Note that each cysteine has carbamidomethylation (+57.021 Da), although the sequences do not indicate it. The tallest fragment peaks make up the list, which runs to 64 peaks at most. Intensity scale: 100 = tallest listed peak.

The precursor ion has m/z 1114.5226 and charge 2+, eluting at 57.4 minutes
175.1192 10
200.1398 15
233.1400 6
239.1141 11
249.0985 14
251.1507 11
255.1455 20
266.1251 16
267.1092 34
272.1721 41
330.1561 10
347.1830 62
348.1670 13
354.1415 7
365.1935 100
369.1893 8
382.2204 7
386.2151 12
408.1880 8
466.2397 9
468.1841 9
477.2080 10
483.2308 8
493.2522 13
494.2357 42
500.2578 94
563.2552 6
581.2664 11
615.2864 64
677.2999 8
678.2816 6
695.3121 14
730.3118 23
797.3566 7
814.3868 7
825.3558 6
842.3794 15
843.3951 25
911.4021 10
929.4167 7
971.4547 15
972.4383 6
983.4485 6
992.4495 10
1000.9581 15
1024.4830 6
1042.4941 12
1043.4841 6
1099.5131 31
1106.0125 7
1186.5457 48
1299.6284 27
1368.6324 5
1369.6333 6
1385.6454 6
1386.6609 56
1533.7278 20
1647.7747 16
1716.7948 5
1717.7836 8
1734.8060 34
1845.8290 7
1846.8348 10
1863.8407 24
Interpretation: NLHQ[+0.9840]SNFSLSGAQIDDNNPR
Confidence: 99%
Mods: deamidation on Q4
Elemental formula: C92H142N30O35
Monoisotopic mass: 2227.0254 Da
Mass error: +2.4 ppm
Intensity explained: 91%
Cleavages seen: 18 of 19
From protein: Dihydropyrimidinase-related protein 1 (CRMP1, Q14194)
Residues: 533-552
Measured neutral mass: 2227.031 Da
Residues whose order the peaks leave open: N1-L2
Interpreted peaks:
175.1192 → y1
272.1721 → y2
386.2151 → y3
500.2578 → y4
615.2864 → y5
730.3118 → y6
843.3951 → y7
971.4547 → y8
1099.5131 → y10
1299.6284 → y12
1386.6609 → y13
1533.7278 → y14
1647.7747 → y15
1734.8060 → y16
1863.8407 → y17
1000.9581 → y18++
365.1935 → b3
494.2357 → b4
581.2664 → b5
695.3121 → b6
842.3794 → b7
929.4167 → b8
1042.4941 → b9
1186.5457 → b11
1385.6454 → b13
255.1455 → y2-NH3
369.1893 → y3-NH3
483.2308 → y4-NH3
1369.6333 → y13-NH3
1716.7948 → y16-H2O
1717.7836 → y16-NH3
1845.8290 → y17-H2O
1846.8348 → y17-NH3
992.4495 → y18-NH3++
347.1830 → b3-H2O
348.1670 → b3-NH3
477.2080 → b4-NH3
563.2552 → b5-H2O
677.2999 → b6-H2O
678.2816 → b6-NH3
825.3558 → b7-NH3
911.4021 → b8-H2O
1024.4830 → b9-H2O
200.1398 → a2
466.2397 → a4
814.3868 → a7
1106.0125 → precursor-NH3++
239.1141 → int. HQ[+0.9840]-CO
251.1507 → int. LH
267.1092 → int. HQ[+0.9840]
354.1415 → int. HQ[+0.9840]S
468.1841 → int. HQ[+0.9840]SN

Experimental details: Sample organism: Homo sapiens. Sample conditions: clinical group: histologically normal; time: fetal; material: brain; extract: basic reversed-phase peptide fractionation; method: basic reversed-phase fractionation, LTQ Orbitrap Elite; fraction: 01. The proteins underwent trypsin digestion. Fragmentation was carried out by HCD.